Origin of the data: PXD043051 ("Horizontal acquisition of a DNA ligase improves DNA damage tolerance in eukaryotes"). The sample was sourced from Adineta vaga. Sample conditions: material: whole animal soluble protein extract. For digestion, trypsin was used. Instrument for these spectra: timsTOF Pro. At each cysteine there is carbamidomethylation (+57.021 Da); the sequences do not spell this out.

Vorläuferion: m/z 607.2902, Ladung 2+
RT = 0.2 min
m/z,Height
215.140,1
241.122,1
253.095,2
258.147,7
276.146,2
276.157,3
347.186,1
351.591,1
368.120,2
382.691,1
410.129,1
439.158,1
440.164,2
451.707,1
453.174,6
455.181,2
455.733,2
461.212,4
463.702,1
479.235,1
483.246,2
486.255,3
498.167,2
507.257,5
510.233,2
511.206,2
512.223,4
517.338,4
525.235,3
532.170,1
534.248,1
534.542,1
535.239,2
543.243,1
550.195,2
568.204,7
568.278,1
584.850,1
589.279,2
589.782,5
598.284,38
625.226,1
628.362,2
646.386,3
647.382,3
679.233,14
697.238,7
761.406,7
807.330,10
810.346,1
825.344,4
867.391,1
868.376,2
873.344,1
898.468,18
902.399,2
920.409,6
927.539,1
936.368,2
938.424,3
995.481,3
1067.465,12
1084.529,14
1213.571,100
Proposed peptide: EADHDEKIEK
Estimated probability: 0.65
Runners-up: EADHDEKLEK - 0.35
These differ only by I and L, which have the same mass.
Observed mass: 1212.566 Da
Annotation, taking the likeliest candidate: 253.095 -> int DH, 258.147 -> y2-H2O, 276.157 -> y2, 368.120 -> int DHD, 439.158 -> int ADHD, 453.174 -> b4, 461.212 -> b8-NH3^2+, 486.255 -> int DEKI, 507.257 -> y8^2+, 510.233 -> int HDEK, 517.338 -> y4, 525.235 -> b9-H2O^2+, 534.248 -> y9-NH3^2+, 550.195 -> b5-H2O, 568.204 -> b5, 598.284 -> parent-H2O^2+, 628.362 -> y5-H2O, 646.386 -> y5, 679.233 -> b6-H2O, 697.238 -> b6, 761.406 -> y6, 807.330 -> b7-H2O, 825.344 -> b7, 898.468 -> y7, 920.409 -> b8-H2O, 938.424 -> b8, 995.481 -> y8-H2O, 1067.465 -> b9, 1084.529 -> y9, 1213.571 -> parent